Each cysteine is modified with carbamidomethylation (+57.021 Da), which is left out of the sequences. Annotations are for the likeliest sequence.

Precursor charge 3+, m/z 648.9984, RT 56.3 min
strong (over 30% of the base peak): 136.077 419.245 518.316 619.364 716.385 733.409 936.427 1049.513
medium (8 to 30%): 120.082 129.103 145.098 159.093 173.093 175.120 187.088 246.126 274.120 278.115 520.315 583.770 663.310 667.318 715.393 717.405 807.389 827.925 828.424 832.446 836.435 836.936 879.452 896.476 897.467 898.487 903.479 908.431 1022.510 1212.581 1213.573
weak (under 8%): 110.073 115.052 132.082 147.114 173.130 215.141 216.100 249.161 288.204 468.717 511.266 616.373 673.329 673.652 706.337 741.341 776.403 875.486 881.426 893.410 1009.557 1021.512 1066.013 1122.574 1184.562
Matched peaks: 120.08 [immonium F], 136.08 [immonium Y], 159.09 [immonium W], 175.12 [y1], 216.10 [internal-NT], 246.13 [a2], 274.12 [b2], 278.12 [internal-YN], 288.20 [y2], 419.25 [y3], 468.72 [b7++], 518.32 [y4], 619.36 [y5], 706.34 [b5], 715.39 [y6-H2O], 716.39 [y6-NH3], 733.41 [y6], 807.39 [b6], 827.93 [y13-NH3++], 828.42 [y13-NH3++ isotope], 836.44 [y13++], 836.94 [y13++ isotope], 879.45 [y7-NH3], 896.48 [y7], 908.43 [a7], 936.43 [b7], 1009.56 [y8], 1021.51 [a8], 1049.51 [b8], 1212.58 [b9], 1213.57 [b9 isotope]
Call: SWFRETELYNTVMLR
ID confidence: 99%
Modifications: none
Molecular formula: C88H133N23O25S
Precursor mass error: +8.7 ppm
Matched intensity: 77%
Bond coverage: 11 of 14
Protein's organism: Homo sapiens
Precursor neutral mass: 1943.973 Da
Order taken from the database: S1-W2, F3-E5

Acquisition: The sample is from Homo sapiens. The digesting enzyme was trypsin. For these spectra the fragmentation method was HCD.